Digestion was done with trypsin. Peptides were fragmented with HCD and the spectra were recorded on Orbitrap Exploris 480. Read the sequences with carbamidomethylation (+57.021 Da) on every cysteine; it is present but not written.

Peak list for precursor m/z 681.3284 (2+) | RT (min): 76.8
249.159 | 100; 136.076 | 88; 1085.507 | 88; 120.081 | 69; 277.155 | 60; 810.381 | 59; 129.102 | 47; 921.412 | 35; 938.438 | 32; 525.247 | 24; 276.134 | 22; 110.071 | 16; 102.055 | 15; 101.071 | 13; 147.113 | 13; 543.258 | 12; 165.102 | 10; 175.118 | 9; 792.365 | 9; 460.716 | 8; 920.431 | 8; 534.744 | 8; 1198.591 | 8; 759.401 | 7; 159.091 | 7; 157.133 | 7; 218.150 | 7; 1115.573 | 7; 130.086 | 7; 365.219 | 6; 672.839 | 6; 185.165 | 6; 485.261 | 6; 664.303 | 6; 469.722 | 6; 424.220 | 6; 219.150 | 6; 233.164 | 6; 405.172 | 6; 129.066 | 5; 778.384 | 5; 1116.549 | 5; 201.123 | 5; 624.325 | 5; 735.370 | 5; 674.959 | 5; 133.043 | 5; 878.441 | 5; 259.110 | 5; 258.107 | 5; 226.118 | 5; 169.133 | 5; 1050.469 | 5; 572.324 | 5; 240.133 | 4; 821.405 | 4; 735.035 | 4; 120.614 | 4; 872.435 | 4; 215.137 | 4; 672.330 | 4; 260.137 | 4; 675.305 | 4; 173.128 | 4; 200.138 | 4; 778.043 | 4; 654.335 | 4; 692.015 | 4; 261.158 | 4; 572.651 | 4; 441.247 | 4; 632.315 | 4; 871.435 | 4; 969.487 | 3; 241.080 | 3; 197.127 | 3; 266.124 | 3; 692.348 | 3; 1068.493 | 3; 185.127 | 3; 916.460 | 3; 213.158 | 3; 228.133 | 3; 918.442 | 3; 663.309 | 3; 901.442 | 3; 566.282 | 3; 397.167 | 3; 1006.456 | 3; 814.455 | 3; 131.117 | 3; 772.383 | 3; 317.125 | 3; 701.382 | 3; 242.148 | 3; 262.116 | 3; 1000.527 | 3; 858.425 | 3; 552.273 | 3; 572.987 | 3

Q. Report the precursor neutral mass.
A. Subtract 1.00728 from the m/z and multiply the result by 2: 1360.642 Da.

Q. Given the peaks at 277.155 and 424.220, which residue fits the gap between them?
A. Gap of 147.065 observed, consistent with residue mass 147.068 for phenylalanine (F).

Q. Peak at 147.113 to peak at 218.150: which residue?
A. Here the gap is 71.037, a match for alanine (A) with its residue mass of 71.037.

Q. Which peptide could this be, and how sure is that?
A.
1) YLFQEGVCFAK (prob. 0.98)

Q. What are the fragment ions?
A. 101.07 [Q immonium]; 102.06 [E immonium]; 120.08 [F immonium]; 129.10 [y1-H2O]; 130.09 [y1-NH3]; 133.04 [C(cam) immonium]; 136.08 [Y immonium]; 147.11 [y1]; 200.14 [y2-H2O]; 201.12 [y2-NH3]; 218.15 [y2]; 233.16 [internal LF-CO]; 249.16 [a2]; 258.11 [internal QE]; 261.16 [internal LF]; 276.13 [internal FQ]; 277.16 [b2]; 317.13 [internal GVC]; 365.22 [y3]; 424.22 [b3]; 460.72 [y8-H2O^2]; 469.72 [y8^2]; 525.25 [y4]; 534.74 [y9-NH3^2]; 543.26 [y9^2]; 663.31 [b5-H2O]; 664.30 [b5-NH3]; 672.33 [p-H2O^2]; 792.37 [y7-H2O]; 810.38 [y7]; 920.43 [y8-H2O]; 921.41 [y8-NH3]; 938.44 [y8]; 1085.51 [y9]; 1198.59 [y10]

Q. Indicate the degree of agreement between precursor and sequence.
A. By calculation the m/z is 681.3316, which means an error of -4.6 ppm.

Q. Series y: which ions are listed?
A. y1, y2, y3, y4, y7, y8, y9 and y10.